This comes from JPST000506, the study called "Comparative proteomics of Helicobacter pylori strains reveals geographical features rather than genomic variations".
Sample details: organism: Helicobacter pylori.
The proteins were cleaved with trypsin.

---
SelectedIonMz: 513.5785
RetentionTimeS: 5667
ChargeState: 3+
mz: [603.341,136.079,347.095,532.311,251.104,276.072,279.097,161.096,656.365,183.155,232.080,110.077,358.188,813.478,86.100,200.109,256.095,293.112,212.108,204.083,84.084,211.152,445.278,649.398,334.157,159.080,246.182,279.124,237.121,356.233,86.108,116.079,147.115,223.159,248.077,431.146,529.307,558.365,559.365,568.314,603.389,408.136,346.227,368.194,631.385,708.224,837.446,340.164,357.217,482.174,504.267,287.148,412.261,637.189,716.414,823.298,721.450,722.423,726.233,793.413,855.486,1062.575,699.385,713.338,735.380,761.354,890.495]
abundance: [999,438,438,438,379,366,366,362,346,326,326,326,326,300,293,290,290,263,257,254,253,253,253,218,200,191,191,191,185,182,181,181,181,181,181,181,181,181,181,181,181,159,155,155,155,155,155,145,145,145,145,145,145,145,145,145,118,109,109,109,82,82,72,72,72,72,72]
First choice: AC(+57.02)DYESPIASAQVK (almost certain, 99%)
Calculated monoisotopic mass: 1537.7083 Da; Precursor mass error: +3.5 ppm; Protein match: 3-phosphoshikimate 1-carboxyvinyltransferase (aroA, Q9ZKF7); Position in protein: 146-159; Species: Helicobacter pylori; Observed mass: 1537.714 Da
Labelled peaks:
| m/z | ion |
|---|---|
| 136.079 | imm(Y) |
| 147.115 | y1 |
| 204.083 | a2 |
| 232.080 | b2 |
| 246.182 | y2 |
| 347.095 | b3 |
| 356.233 | y3-H2O |
| 357.217 | y3-NH3 |
| 445.278 | y4 |
| 532.311 | y5 |
| 568.314 | internal PIASAQ |
| 603.341 | y6 |
| 708.224 | b6-H2O |
| 726.233 | b6 |
| 813.478 | y8 |
| 823.298 | b7 |